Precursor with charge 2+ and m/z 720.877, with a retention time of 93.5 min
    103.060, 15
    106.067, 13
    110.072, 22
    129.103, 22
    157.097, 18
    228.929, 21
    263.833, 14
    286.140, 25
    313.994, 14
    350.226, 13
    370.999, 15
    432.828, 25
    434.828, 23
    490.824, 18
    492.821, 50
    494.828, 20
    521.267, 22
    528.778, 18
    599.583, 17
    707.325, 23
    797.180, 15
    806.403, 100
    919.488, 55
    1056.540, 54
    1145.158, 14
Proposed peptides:
  GVEVHIVADATSSR | very strong, 99%
Elemental formula: C60H101N19O22; Theoretical neutral mass: 1439.7369 Da; Cleavages seen: 7 of 13; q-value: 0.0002; Source protein: Isochorismatase domain-containing protein 1 (ISOC1, Q96CN7); Location: 227-240
Assigned peaks: Imm-H at 110.072; a2 at 129.103; b2 at 157.097; b3 at 286.140; y5 at 521.267; y10++ at 528.778; y7 at 707.325; y8 at 806.403; y9 at 919.488; y10 at 1056.540

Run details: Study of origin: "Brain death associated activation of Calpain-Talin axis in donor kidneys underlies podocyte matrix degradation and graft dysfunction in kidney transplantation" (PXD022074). The sample was obtained from Homo sapiens. Recorded for this sample: run type: fraction series; material: kidney cortex biopsy, pooled; fraction: gel slice 17. Peptides were generated by digestion with trypsin. Instrument used: Q Exactive HF.